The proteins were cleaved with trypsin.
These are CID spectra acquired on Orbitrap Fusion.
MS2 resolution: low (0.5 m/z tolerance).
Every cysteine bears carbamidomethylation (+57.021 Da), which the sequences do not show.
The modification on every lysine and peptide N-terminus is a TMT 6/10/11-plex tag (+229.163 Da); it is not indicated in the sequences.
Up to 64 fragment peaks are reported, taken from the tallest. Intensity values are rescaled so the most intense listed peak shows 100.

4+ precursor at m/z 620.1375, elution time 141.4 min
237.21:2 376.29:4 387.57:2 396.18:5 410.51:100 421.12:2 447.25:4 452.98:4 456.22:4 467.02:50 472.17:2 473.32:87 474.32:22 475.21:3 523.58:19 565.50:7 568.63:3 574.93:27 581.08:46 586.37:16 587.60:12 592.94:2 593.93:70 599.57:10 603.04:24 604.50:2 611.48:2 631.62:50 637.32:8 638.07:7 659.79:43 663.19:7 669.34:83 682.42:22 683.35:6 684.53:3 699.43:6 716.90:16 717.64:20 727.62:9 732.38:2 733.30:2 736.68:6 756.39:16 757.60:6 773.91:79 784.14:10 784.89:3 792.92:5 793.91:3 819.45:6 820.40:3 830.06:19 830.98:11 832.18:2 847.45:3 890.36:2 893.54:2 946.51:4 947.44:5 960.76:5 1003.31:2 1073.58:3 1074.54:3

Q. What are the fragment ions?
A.
376.29,y1
473.32,y2
586.37,y3
699.43,y4
756.39,y5
893.54,y6
603.04,y9(2+)
659.79,y10(2+)
716.90,y11(2+)
773.91,y12(2+)
830.06,y13(2+)
599.57,y14(3+)
682.42,b4
819.45,b5
410.51,b5(2+)
467.02,b6(2+)
523.58,b7(2+)
581.08,b8(2+)
637.32,b9(2+)
736.68,b11(2+)
792.92,b12(2+)
574.93,b13(3+)
946.51,b15(2+)
631.62,b15(3+)
669.34,b16(3+)
727.62,b11-H2O(2+)
784.14,b12-H2O(2+)
593.93,b14(3+) or y9-H2O(2+)
474.32,y2 isotope
683.35,b4 isotope
820.40,b5 isotope

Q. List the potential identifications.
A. ILPEHILDLPTLHGIIPK, probability 0.99

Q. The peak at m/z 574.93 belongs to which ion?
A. The peak at m/z 574.93 is b13(3+): the first 13 residues (ILPEHILDLPTLH), charge 3+.

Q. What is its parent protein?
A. ThiF family protein (PAPYR_6469, A0ABQ8UKV1), residues 208 to 225.

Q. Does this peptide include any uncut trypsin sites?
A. No site was missed.

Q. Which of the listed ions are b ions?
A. b4, b5, b6, b7, b8, b9, b11, b12, b13, b15 and b16.